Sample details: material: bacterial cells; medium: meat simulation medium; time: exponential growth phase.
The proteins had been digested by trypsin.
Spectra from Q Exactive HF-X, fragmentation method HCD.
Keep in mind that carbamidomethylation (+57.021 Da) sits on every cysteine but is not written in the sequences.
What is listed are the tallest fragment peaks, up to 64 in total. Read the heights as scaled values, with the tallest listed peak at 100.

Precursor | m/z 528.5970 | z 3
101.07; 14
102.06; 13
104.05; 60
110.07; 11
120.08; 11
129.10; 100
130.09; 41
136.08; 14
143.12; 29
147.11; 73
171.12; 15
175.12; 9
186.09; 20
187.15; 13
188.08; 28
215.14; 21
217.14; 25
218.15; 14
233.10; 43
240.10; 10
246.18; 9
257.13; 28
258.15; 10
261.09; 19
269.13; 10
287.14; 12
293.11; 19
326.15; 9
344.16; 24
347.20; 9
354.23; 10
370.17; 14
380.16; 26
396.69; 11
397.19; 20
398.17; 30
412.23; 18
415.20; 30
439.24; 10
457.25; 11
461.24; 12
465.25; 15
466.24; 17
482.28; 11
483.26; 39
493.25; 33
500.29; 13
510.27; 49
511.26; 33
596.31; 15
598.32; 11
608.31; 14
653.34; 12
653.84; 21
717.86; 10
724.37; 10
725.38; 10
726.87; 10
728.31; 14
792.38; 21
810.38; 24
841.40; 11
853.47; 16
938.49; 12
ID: MEQGTVKWFNSEK [0.99]
Precursor error: +15.3 ppm | Intensity explained: 46% | Bonds covered: 6 of 12 | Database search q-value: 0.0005 | Source protein: Cold-shock protein (RAK27_16310, A0AAW9K9G6) | Taxon: Carnobacterium maltaromaticum | Neutral mass: 1582.769 Da | Residues whose order the peaks leave open: G4-V6, W8-E12
Peak labels:
147.11 → y1+
810.38 → y6+
938.49 → y7+
598.32 → y10++
726.87 → y12++
261.09 → b2+
129.10 → y1-H2O+
130.09 → y1-NH3+
258.15 → y2-H2O+
792.38 → y6-H2O+
396.69 → y6-H2O++
397.19 → y6-NH3++
510.27 → y8-H2O++
653.34 → y11-H2O++
653.84 → y11-NH3++
717.86 → y12-H2O++
233.10 → a2+
269.13 → QGT-H2O internal
287.14 → QGT internal
101.07 → Q immonium
102.06 → E immonium
104.05 → M immonium
120.08 → F immonium